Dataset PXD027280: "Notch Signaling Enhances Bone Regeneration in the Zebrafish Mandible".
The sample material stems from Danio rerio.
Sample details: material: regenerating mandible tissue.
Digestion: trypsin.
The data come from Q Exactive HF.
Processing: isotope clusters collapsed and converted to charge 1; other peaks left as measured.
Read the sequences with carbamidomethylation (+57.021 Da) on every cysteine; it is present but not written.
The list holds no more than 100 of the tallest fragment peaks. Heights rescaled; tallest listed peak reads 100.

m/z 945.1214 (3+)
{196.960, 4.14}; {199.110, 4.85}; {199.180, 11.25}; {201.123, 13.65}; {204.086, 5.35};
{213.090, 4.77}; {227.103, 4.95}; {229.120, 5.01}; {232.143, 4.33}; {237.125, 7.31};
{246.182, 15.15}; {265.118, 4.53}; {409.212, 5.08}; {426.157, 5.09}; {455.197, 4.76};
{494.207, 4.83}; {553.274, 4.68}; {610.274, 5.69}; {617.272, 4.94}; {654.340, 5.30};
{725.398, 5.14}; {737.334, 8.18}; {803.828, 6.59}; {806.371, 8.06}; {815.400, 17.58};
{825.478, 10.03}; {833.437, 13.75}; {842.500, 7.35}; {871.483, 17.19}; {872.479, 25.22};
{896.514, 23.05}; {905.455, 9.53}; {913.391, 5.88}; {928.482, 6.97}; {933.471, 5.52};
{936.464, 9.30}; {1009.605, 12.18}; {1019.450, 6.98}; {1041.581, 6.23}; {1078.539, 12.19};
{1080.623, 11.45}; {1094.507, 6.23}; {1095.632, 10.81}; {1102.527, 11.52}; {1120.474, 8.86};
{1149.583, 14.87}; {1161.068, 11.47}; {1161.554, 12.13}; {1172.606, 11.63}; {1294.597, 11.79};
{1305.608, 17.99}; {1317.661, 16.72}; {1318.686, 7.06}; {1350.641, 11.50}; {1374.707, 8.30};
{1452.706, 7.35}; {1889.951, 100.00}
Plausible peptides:
  LSDVDRDGM[Oxidation]LDDEEFALASHLIEVK: probable, 90%
PTMs: oxidation on M9; Monoisotopic mass: 2832.3488 Da; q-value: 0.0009; From protein: EH domain-containing protein 2b (ehd2b, Q6P3J7); Location: 492-516; Residues the ladder does not order: L1-S2, D3-D11, D12-E14, S19-E23, V24-K25
Marked peaks:
- b2, 201.123
- y2, 246.182
- b9-H2O(2+), 494.207
- b11(2+), 617.272
- b14(2+), 803.828
- y7, 825.478
- y8, 896.514
- y9, 1009.605
- y10, 1080.623
- b23(2+), 1294.597